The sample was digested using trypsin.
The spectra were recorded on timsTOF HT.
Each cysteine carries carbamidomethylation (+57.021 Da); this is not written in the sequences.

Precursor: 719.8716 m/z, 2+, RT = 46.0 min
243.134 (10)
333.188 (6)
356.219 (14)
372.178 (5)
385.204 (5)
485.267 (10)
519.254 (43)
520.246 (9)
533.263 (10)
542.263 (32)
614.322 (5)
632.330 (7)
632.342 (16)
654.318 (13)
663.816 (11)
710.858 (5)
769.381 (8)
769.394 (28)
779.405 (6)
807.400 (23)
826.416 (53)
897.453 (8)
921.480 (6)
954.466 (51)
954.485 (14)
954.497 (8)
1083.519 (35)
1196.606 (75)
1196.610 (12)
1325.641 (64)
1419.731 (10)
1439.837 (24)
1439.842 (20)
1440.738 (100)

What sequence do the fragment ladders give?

Converting the precursor at m/z 719.8716 (2+) to neutral mass gives 1437.729 Da.

y series | from C-terminus | start H2O + H+ (19.018):
y? 333.188: +314.170 = tentatively K + W, order unknown
y? 519.254: +186.066 = tentatively W, or A + D, or E + G, order unknown
y? 632.342: +113.088 = L/I
y? 769.394: +137.052 = H
y? 826.416: +57.022 = G
y? 897.453: +71.037 = A
y? 954.485: +57.032 = G
y? 1083.519: +129.034 = E
y? 1196.606: +113.087 = L/I
y? 1325.641: +129.035 = E
From: last y ion; to: whole peptide (MH+); difference: 113.09 = L/I

b series, read from the N-terminus, beginning at a proton (1.007):
b2 243.134: +242.127 = tentatively E + L/I, or K + N, order unknown
b3 356.219: +113.085 = L/I
b4 485.267: +129.048 = E
b? 807.400: +322.133 = a stretch that the mass alone does not identify

These singly charged ions give only part of the sequence: LELEGAGHL[gap 186.066][gap 314.170]. L = Leu or Ile.

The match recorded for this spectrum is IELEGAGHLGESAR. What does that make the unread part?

GE accounts for the 186.066 gap (calc. 186.064).
SAR accounts for the 314.170 gap (calc. 314.170).
Calculated mass 1437.721 Da; observed 1437.729 Da.

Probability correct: 99%
Ion assignments: 333.188 = y3, 519.254 = y5, 632.342 = y6, 769.394 = y7, 385.204 = y7^2, 826.416 = y8, 897.453 = y9, 954.485 = y10, 1083.519 = y11, 542.263 = y11^2, 1196.606 = y12, 1325.641 = y13, 243.134 = b2, 356.219 = b3, 485.267 = b4, 807.400 = b8, 614.322 = y6-18, 533.263 = y11-18^2, 654.318 = y13-18^2, 779.405 = a8, 710.858 = precursor-18^2, 372.178 = ELE internal